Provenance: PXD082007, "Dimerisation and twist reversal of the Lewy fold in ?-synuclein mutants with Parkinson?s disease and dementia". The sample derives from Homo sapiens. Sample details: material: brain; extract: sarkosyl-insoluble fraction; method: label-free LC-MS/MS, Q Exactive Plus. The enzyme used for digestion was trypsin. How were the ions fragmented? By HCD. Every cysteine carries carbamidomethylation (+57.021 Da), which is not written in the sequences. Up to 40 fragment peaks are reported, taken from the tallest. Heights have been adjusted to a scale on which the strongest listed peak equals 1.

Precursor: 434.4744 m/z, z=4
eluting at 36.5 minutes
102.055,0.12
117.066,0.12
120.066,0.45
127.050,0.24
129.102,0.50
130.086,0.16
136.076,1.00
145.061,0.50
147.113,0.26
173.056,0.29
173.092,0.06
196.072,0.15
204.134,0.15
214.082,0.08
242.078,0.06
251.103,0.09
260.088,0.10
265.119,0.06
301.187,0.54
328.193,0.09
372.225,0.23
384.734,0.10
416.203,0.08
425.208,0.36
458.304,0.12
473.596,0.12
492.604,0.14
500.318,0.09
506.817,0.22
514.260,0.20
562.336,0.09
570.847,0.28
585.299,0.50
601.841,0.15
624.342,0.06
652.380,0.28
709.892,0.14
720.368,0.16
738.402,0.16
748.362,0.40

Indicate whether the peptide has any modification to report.
No, nothing to report.

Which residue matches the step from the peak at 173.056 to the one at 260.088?
The gap is 87.032, which matches serine (S), residue mass 87.032.

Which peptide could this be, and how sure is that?
DGSGDYQSRGLVKAPGK (99%)

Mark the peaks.
* 129.102 = y1-H2O
* 130.086 = y1-NH3
* 136.076 = immonium Y
* 145.061 = a2
* 147.113 = y1
* 173.056 = b2
* 204.134 = y2
* 242.078 = b3-H2O
* 260.088 = b3
* 301.187 = y3
* 372.225 = y4
* 473.596 = y13^3+
* 492.604 = y14^3+
* 500.318 = y5
* 506.817 = y10^2+
* 562.336 = y11-NH3^2+
* 570.847 = y11^2+
* 652.380 = y12^2+
* 709.892 = y13^2+
* 738.402 = y14^2+

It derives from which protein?
Misshapen-like kinase 1 (MINK1, Q8N4C8), residues 932 to 948.

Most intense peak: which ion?
The signal at m/z 136.076 corresponds to immonium Y, namely the immonium ion of tyrosine.

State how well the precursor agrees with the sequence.
The error is -0.7 ppm, given a calculated m/z of 434.4747.

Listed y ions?
y1, y2, y3, y4, y5, y10, y11, y12, y13 and y14.